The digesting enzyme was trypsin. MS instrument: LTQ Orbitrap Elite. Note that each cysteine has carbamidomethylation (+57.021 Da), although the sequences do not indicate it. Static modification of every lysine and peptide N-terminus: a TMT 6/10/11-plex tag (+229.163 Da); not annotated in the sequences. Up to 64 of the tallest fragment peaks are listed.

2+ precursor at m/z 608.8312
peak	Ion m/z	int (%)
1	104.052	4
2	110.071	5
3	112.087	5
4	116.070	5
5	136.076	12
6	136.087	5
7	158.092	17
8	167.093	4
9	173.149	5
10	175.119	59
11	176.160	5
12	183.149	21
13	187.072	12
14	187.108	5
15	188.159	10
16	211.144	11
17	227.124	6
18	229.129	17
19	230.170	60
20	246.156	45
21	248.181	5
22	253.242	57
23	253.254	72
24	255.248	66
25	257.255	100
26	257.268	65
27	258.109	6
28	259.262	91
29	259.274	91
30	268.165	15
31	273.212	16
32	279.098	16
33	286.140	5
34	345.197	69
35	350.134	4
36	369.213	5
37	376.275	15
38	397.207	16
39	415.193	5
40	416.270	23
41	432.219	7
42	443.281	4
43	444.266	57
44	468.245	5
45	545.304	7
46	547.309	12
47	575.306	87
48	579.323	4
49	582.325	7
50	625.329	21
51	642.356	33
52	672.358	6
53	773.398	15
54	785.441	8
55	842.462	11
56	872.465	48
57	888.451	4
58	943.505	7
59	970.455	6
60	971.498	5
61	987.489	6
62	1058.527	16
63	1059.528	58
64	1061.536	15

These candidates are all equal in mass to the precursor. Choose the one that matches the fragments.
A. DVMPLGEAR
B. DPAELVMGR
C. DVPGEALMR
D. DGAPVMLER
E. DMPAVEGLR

Option A, DVMPLGEAR. Matched ions (b and y): 14 for A, 3 for B, 5 for C, 3 for D and 3 for E.

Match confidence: confident
Annotated peaks:
mz,ion
104.05,immonium M
112.09,immonium R-NH3
158.09,y1-NH3
175.12,y1
229.13,y2-NH3
230.17,whole tag
246.16,y2
258.11,int(GEA)
268.17,int(PLG)
345.20,b1
397.21,int(PLGE)
415.19,y4-NH3
416.27,a2
432.22,y4
444.27,b2
468.25,int(PLGEA)
545.30,y5
547.31,a3
575.31,b3
625.33,y6-NH3
642.36,y6
672.36,b4
773.40,y7
785.44,b5
842.46,b6
872.47,y8
943.51,a7
971.50,b7